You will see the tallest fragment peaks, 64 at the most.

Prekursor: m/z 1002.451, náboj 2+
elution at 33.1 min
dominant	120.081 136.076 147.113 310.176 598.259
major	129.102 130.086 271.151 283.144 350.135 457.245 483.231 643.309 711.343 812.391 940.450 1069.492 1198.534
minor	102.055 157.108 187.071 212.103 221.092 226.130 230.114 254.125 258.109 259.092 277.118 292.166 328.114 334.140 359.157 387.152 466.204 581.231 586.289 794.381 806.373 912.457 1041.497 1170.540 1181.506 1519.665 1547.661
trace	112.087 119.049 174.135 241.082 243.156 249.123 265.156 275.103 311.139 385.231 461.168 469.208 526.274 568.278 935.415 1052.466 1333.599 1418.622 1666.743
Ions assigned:
E immonium: 102.055
R-NH3 immonium: 112.087
F immonium: 120.081
y1-H2O: 129.102
y1-NH3: 130.086
Y immonium: 136.076
y1: 147.113
GE internal: 187.071
NP internal: 212.103
YG internal: 221.092
TQ internal: 230.114
EE-H2O internal: 241.082
a2: 243.156
EF-CO internal: 249.123
b2-NH3: 254.125
QE internal: 258.109
EE internal: 259.092
b2: 271.151
EF internal: 277.118
FY-CO internal: 283.144
y2-H2O: 292.166
y2: 310.176
FY internal: 311.139
PDD internal: 328.114
GEF internal: 334.140
EYG internal: 350.135
TQE internal: 359.157
QEE internal: 387.152
y3: 457.245
b4-NH3: 466.204
b4: 483.231
y4-H2O: 568.278
b5-NH3: 581.231
y4: 586.289
b5: 598.259
y5: 643.309
b6: 711.343
b7-H2O: 794.381
y6: 806.373
b7: 812.391
a8: 912.457
y7: 935.415
b8: 940.450
a9: 1041.497
b9-NH3: 1052.466
b9: 1069.492
a10: 1170.540
b10-NH3: 1181.506
b10: 1198.534
b12: 1418.622
a13: 1519.665
b13: 1547.661
Ranking:
1. RNPDDITQEEYGEFYK (99%)
PTMs: none | From protein: Heat shock protein HSP 90-beta (HSP90AB1, P08238) | Neutral mass: 2002.887 Da

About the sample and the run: Taxon: Homo sapiens. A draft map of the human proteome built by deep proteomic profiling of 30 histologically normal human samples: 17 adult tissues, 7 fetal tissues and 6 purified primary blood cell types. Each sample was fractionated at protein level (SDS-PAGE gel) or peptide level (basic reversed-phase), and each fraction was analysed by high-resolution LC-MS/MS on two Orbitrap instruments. Dissociation method: HCD.